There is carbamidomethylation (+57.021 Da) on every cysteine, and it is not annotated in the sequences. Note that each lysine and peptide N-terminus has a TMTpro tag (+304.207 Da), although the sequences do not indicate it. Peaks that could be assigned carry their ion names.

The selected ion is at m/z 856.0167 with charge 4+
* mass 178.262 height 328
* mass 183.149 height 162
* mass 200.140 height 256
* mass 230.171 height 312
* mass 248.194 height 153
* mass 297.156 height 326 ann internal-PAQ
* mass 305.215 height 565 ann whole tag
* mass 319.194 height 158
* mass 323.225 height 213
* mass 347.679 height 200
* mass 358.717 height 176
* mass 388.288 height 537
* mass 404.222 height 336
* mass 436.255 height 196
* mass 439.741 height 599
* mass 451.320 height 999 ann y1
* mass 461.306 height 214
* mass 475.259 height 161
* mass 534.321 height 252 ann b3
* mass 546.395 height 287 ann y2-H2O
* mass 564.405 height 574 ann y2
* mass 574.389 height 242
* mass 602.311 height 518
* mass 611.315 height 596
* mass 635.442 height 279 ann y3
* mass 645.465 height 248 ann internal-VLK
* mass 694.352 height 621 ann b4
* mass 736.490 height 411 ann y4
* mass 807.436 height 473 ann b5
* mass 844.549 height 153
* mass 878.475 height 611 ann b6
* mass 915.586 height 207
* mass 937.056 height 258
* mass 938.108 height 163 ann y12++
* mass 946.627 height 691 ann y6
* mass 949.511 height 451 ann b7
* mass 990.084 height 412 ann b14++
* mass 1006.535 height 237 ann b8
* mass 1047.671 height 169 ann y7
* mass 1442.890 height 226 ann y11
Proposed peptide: SAACLAAGNTLVLKPAQVTPLTALK
Confidence: 0.99
Mods: only the fixed ones | Molecular formula: C135[13C]21H269N33[15N]6O42S | Precursor mass error: +0.5 ppm | Explained intensity: 57% | Cleavages seen: 14 of 24 | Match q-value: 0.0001 | From protein: Mitochondrial 10-formyltetrahydrofolate dehydrogenase (Aldh1l2, Q8K009) | Residues: 605-629 | Species: Mus musculus | Observed mass: 3420.038 Da | Order not fixed by the main ion series: S1-A3, N9-L13, P15-V18, P20-L21

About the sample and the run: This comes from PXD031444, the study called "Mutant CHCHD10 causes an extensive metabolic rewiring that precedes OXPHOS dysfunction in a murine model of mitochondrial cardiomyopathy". The sample was obtained from Mus musculus. Sample details: material: heart. Digestion: trypsin. The spectra come from Orbitrap Fusion Lumos, and fragmentation was by HCD.